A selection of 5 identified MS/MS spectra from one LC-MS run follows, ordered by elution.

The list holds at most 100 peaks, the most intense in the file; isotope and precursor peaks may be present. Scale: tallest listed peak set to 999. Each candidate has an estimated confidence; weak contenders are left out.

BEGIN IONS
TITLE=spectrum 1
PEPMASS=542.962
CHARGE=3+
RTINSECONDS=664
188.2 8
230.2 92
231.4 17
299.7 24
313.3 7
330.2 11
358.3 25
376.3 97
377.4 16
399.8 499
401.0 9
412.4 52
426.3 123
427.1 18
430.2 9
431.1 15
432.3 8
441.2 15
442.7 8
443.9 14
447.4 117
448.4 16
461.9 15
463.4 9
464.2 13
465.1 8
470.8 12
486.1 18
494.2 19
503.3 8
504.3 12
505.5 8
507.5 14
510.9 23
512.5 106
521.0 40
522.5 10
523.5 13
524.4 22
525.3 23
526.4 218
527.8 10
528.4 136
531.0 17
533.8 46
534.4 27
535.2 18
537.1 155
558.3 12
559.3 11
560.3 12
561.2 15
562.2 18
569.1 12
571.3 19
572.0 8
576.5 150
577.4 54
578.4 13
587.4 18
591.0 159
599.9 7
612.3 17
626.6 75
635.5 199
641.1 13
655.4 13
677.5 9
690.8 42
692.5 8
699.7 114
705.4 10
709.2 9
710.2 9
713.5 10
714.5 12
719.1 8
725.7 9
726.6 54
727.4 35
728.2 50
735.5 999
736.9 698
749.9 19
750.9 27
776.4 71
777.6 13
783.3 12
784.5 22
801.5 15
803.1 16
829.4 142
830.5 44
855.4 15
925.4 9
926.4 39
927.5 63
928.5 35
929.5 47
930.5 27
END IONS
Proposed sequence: (tmt)-QQTLEAEEAK(tmt) + a sodium ion in place of a proton (+21.982 Da) (site open) [very likely]
Species: Homo sapiens
Assignments: y1 (376.3) | y2 (447.4) | y3 (576.5) | y5 (776.4) | y6 (927.5) | y7 2+ (521.0) | y9 2+ (635.5) | b5 2+ (426.3) | b7 2+ (526.4) | b8 2+ (591.0) | parent-H2O 3+ (537.1) | y1 iso1 (377.4) | y2 iso1 (448.4) | y3 iso1 (577.4) | y5 iso1 (777.6) | y6 iso1 (928.5)

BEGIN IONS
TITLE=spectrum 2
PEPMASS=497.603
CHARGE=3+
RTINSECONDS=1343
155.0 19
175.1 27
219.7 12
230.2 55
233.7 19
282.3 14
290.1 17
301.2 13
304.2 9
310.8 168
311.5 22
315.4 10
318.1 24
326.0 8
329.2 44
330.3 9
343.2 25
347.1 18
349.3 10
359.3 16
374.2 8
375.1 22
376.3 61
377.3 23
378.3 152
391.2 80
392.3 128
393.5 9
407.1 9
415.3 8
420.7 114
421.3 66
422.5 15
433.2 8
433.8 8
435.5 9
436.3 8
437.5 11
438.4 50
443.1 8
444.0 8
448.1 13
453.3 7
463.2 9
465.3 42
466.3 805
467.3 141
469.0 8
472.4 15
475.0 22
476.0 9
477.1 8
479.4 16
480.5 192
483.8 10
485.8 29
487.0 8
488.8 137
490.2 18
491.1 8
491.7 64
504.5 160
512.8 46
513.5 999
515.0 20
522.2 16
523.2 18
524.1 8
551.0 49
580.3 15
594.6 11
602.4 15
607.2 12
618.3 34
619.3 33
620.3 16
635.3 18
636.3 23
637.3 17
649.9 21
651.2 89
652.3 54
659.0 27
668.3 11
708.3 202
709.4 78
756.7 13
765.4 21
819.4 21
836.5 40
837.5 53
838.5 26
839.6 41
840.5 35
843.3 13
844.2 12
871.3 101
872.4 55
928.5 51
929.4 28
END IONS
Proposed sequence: (tmt)-VHPGYGFLSER [near certain]
Modifications: a TMT 6/10/11-plex tag on the N-terminus | Intensity explained: 62% | Backbone bonds with an ion: 8 of 10 | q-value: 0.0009 | Species: Homo sapiens | Residues the ladder does not order: F7-L8, S9-E10
Assignments: y1 (175.1) | y3 (391.2) | y5 (651.2) | y6 (708.3) | y7 (871.3) | y8 (928.5) | y9 2+ (513.5) | b1 (329.2) | b2 (466.3) | b4 2+ (310.8) | b5 2+ (392.3) | b6 2+ (420.7) | b8 2+ (551.0) | b10 2+ (659.0) | b5-H2O (765.4) | y4 or y9-H2O 2+ (504.5) | b2 iso1 (467.3) | y6 iso1 (709.4) | y7 iso1 (872.4) | y8 iso1 (929.4)

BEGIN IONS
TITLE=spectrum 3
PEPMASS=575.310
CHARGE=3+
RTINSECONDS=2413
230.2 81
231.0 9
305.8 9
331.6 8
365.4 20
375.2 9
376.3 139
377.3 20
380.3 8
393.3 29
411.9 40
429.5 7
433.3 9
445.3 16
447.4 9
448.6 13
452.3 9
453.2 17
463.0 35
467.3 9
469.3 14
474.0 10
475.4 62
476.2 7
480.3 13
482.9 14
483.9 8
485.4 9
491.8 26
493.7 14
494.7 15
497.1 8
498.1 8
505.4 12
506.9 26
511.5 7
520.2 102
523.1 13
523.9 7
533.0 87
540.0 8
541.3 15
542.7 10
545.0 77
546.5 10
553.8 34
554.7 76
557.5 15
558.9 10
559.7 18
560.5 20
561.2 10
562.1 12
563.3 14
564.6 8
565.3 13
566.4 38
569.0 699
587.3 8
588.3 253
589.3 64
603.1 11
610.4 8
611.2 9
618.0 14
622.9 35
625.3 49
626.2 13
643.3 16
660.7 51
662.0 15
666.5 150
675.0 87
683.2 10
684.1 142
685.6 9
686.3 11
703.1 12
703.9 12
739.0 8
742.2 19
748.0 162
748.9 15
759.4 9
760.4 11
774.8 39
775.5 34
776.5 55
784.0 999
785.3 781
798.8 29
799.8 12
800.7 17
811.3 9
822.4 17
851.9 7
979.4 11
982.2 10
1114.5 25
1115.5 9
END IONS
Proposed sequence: (tmt)-YSYVC(cam)PDLVK(tmt) with a sodium ion in place of a proton (+21.982 Da); the site is not settled [very likely]
Species: Homo sapiens
Assignments: y1 (376.3) | y2 (475.4) | y3 (588.3) | y5 2+ (411.9) | y8 2+ (622.9) | y9 2+ (666.5) | b1 (393.3) | b7 2+ (569.0) | b9 2+ (675.0) | y1 iso1 (377.3) | y2 iso1 (476.2) | y3 iso1 (589.3)

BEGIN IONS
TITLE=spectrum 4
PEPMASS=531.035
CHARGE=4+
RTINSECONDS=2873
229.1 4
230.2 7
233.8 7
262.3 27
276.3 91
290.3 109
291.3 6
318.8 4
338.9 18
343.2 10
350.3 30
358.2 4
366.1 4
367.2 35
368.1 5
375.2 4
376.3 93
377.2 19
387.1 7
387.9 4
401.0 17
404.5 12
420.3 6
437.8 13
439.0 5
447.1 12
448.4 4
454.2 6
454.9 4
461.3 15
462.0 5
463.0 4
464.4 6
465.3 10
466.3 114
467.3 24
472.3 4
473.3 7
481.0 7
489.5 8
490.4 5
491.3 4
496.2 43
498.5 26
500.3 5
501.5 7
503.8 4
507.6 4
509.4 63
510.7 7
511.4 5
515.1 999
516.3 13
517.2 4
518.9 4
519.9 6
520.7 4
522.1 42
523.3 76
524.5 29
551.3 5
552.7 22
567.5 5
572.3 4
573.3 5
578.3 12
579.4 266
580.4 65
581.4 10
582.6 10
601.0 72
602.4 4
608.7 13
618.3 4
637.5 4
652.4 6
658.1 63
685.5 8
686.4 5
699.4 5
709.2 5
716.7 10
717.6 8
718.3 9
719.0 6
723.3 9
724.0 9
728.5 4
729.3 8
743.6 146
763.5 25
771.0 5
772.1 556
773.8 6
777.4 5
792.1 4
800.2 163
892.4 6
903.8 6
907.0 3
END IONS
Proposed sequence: (tmt)-HVIPMNPNTDDLFK(tmt) plus a sodium ion in place of a proton (+21.982 Da), site not determined [very likely]
Species: Homo sapiens
Assignments: y1 (376.3) | y2 (523.3) | y2 2+ (262.3) | y7 2+ (552.7) | y8 2+ (601.0) | y9 2+ (658.1) | y11 2+ (772.1) | b1 (367.2) | b2 (466.3) | b3 (579.4) | b3 2+ (290.3) | b11 2+ (743.6) | b12 2+ (800.2) | b1 iso1 (368.1) | y1 iso1 (377.2) | b2 iso1 (467.3) | b3 iso1 (580.4)

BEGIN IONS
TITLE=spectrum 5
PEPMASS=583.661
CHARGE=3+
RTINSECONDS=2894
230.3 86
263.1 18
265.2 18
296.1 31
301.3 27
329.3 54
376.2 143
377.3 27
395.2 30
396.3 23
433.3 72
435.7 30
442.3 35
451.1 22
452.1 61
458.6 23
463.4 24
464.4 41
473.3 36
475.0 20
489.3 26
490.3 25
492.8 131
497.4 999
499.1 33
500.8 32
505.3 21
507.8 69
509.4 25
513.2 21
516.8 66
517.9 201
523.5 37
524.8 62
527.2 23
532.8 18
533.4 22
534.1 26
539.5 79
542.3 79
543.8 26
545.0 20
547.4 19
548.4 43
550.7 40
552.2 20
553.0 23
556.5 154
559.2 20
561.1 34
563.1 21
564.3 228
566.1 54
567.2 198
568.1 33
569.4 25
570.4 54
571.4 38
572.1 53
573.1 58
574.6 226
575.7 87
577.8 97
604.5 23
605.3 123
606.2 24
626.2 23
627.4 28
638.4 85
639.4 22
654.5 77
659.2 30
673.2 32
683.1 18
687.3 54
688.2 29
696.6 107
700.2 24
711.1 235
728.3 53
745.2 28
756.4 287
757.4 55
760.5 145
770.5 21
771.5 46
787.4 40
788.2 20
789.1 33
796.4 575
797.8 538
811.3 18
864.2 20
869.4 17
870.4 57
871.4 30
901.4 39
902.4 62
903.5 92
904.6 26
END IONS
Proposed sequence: (tmt)-VIGAGEFGEVYK(tmt) + a sodium ion in place of a proton (+21.982 Da) (site open) [very likely]
Assignments: y1 (376.2) | y3 (638.4) | y6 2+ (497.4) | y11 2+ (711.1) | b1 (329.3) | b2 (442.3) | b4 (570.4) | b5 (627.4) | b6 (756.4) | b7 (903.5) | b9 2+ (556.5) | parent-H2O 3+ (577.8) | y1 iso1 (377.3) | y3 iso1 (639.4) | b6 iso1 (757.4) | b7 iso1 (904.6)

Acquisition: Sample organism: Homo sapiens. Experimental condition: material: cells (streptavidin-enriched proximity-labeled proteins); genotype: doxycycline-inducible AT1R-APEX overexpression; extract: biotin-streptavidin enrichment; method: TMT multiplexed labeling, Orbitrap. Digestion protease: trypsin. Fragment ions were generated by CID. MS2 resolution: low (0.5 m/z tolerance).